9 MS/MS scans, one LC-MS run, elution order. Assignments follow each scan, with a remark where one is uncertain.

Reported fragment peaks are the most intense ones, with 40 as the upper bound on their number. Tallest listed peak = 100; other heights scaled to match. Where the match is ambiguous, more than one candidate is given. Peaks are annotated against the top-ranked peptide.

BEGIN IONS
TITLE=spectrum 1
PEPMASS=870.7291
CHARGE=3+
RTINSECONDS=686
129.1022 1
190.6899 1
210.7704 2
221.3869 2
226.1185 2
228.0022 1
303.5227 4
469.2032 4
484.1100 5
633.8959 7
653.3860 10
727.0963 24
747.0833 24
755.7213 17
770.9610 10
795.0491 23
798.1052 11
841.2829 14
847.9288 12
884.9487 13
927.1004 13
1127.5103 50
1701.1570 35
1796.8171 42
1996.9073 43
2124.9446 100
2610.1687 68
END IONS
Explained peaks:
y6: 653.39
y19: 1796.82
y21: 1996.91
y23: 2124.94
y24²⁺: 1127.51
b5-NH3: 469.20
p: 2610.17
Sequence: GGNKEGAAEGAEGAEEGAAGEDGARPPR
Estimated probability: 60%
Other possibilities: none
Observed mass: 2609.165 Da

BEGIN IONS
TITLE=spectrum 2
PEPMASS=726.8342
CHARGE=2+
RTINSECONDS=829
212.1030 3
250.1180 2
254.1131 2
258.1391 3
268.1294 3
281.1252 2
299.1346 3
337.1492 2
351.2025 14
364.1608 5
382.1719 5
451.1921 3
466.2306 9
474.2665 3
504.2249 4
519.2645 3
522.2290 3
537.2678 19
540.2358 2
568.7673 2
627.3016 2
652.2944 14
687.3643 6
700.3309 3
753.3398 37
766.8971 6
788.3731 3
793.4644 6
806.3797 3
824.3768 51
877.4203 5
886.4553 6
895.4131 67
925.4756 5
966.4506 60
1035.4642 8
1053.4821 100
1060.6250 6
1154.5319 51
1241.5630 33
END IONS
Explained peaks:
y3: 351.20
y4: 466.23
y5: 537.27
y6: 652.29
y7: 753.34
y8: 824.38
y9: 895.41
y10: 966.45
y11: 1053.48
y12: 1154.53
y13: 1241.56
b3: 212.10
b4: 299.13
b9: 700.33
y11-H2O: 1035.46
y12-H2O²⁺: 568.77
b4-H2O: 281.13
b5-H2O: 382.17
b7-H2O: 540.24
Sequence: GGPSTSAAATDADGFK
Estimated probability: 99%
Other possibilities: none
Precursor mass error: +0.7 ppm
Protein match: Uncharacterized protein (CHLRE_01g001100v5, A0A2K3E4N7)
Organism: Chlamydomonas reinhardtii
Observed mass: 1451.654 Da

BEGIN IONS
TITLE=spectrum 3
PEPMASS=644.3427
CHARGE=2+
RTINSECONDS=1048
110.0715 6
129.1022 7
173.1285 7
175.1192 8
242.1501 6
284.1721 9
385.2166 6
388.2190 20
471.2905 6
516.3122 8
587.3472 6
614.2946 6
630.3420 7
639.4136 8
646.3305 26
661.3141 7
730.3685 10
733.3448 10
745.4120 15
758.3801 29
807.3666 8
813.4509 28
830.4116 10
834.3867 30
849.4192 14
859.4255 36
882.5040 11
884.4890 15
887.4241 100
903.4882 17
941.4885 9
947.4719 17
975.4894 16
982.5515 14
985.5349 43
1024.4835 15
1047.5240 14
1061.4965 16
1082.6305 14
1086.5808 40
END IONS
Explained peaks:
y4: 388.22
y7: 733.34
y8: 834.39
y9: 947.47
b3: 242.15
y1-H2O: 129.10
Sequence: AVAVLTETDPSGK
Estimated probability: 90%
Other possibilities: none
Precursor mass error: -0.7 ppm
Protein match: Uncharacterized protein (CHLRE_02g117900v5, A0A2K3E3F4)
Organism: Chlamydomonas reinhardtii
Observed mass: 1286.671 Da

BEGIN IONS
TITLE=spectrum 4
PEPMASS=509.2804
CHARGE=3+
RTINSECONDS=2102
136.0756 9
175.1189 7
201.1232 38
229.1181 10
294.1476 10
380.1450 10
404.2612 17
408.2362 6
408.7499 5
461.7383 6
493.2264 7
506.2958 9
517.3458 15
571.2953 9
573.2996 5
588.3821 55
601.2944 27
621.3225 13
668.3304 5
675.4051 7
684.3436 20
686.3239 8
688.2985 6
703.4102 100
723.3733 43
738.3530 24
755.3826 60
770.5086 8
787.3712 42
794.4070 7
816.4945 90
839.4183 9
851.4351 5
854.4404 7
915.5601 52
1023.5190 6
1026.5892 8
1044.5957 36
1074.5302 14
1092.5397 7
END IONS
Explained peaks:
y7: 675.41
b5: 601.29
b6: 738.35
b7: 851.44
b8²⁺: 461.74
b9: 1023.52
b10-H2O: 1092.54
a5: 573.30
Sequence: RSDIEHLATSLVGK
Estimated probability: 90%
Other possibilities: none
Precursor mass error: -4.3 ppm
Protein match: SF-assemblin (Q39618)
Organism: Chlamydomonas reinhardtii
Observed mass: 1524.819 Da

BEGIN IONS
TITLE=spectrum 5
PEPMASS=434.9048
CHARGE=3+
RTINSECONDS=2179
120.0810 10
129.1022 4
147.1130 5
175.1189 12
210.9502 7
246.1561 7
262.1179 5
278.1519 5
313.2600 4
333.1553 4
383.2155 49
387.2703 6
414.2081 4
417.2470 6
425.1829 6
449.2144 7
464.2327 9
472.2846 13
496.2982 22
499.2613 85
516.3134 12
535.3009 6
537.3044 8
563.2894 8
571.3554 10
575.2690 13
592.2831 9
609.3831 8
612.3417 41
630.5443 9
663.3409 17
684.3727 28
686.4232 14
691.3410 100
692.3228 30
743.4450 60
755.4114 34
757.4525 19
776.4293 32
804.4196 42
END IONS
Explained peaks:
y1: 147.11
y2: 278.15
y3: 464.23
y4: 592.28
b4: 499.26
b5: 612.34
y1-H2O: 129.10
y4-NH3: 575.27
Sequence: IRNDIVQWMK
Estimated probability: 99%
Other possibilities: none
Precursor mass error: +0.9 ppm
Protein match: Alpha-amylase (CHLRE_08g362450v5, A0A2K3DGK5)
Organism: Chlamydomonas reinhardtii
Observed mass: 1301.693 Da
Apparently also in the isolation window: YRELELIHAR/3 at m/z 433.91, with y1 175.12, y2 246.16, y3 383.22, b3 449.21, y4 496.30, y5 609.38, b5 691.34, b6 804.42

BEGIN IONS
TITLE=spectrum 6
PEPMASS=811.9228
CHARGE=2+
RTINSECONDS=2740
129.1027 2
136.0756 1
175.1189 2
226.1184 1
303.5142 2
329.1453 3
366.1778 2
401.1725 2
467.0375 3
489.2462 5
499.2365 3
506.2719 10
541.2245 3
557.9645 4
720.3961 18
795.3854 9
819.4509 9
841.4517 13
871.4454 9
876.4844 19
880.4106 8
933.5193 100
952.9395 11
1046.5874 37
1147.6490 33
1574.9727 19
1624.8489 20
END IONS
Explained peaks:
y1: 175.12
y4: 506.27
y6: 720.40
y8: 876.48
y9: 933.52
y10: 1046.59
y11: 1147.65
y4-NH3: 489.25
b4-H2O: 329.15
Y immonium: 136.08
Sequence: SASTETIGGVTLPAYR
Estimated probability: 90%
Other possibilities: none
Precursor mass error: -0.1 ppm
Protein match: Phospho-2-dehydro-3-deoxyheptonate aldolase (CHLRE_17g726750v5, A8J6Q7)
Organism: Chlamydomonas reinhardtii
Observed mass: 1621.831 Da

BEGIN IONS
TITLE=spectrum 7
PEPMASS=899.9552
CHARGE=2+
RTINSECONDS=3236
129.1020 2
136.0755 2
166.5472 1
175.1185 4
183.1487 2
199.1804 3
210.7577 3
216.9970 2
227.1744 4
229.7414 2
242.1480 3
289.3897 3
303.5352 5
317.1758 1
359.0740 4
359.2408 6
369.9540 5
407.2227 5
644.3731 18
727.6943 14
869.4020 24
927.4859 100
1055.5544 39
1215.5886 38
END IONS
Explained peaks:
y1: 175.12
y3: 359.24
y6: 644.37
y9: 927.49
y11: 1055.55
y12: 1215.59
b2: 227.17
a2: 199.18
Sequence: LLLDEC[Carbamidomethyl]GAPADAVDIAR
Estimated probability: 90%
Other possibilities: none
Precursor mass error: +1.5 ppm
Protein match: Uncharacterized protein (CHLRE_17g700250v5, A0A2K3CNV8)
Organism: Chlamydomonas reinhardtii
Observed mass: 1797.896 Da

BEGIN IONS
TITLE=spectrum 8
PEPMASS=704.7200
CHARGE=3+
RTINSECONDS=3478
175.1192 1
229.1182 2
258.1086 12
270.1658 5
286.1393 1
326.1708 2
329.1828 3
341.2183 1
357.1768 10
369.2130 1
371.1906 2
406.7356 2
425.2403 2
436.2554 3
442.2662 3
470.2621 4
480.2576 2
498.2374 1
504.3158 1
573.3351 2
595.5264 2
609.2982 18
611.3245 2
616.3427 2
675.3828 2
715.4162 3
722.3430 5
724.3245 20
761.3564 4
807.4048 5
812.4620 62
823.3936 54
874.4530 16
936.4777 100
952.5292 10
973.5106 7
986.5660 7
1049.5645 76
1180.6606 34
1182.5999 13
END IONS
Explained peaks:
y1: 175.12
y5: 573.34
y7: 715.42
y8: 812.46
y8²⁺: 406.74
y12: 1180.66
b2: 258.11
b8: 722.34
internal-PTAV: 369.21
internal-AAVE: 371.19
internal-PAGPL: 436.26
Sequence: EQPAAPAGPLPTAVPAAVEAVR
Estimated probability: 90%
Other possibilities: none
Precursor mass error: +0.3 ppm
Protein match: MI domain-containing protein (CHLRE_17g696250v5, A0A2K3CNL9)
Organism: Chlamydomonas reinhardtii
Observed mass: 2111.138 Da
Apparently also in the isolation window: AGEVIIVDEFTGR/2 at m/z 703.37, with b4 357.18, b5 470.26, y4 480.26, y5 609.30, y6 724.32, y7 823.39, y8 936.48, y9 1049.56

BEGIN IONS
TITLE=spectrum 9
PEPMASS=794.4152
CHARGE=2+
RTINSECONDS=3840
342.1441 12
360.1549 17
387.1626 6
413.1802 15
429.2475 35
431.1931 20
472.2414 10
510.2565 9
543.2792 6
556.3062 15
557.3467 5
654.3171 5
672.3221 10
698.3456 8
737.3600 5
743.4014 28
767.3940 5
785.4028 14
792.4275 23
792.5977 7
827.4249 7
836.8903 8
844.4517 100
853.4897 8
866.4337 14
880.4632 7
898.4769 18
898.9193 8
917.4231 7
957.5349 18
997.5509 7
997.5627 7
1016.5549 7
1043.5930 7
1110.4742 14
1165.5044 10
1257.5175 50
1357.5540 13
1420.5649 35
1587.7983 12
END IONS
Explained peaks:
b4: 472.24
b7: 785.40
b8: 898.48
b9: 997.55
y9-H2O: 672.32
b7-H2O: 767.39
b8-H2O: 880.46
Sequence: ITQELAEIVGGAAATSG
Estimated probability: 90%
Other possibilities: none
Precursor mass error: +0.4 ppm
Protein match: ATP synthase gamma chain, chloroplastic (ATPC, P12113)
Organism: Chlamydomonas reinhardtii
Observed mass: 1586.816 Da

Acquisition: Organism of origin: Chlamydomonas reinhardtii. Conditions of this sample: material: cells, membrane-enriched pellet; treatment: control (UV-B blocked); time: 16 h; medium: High Salt Medium. Enzyme used for proteolysis: trypsin. Acquired on Q Exactive HF.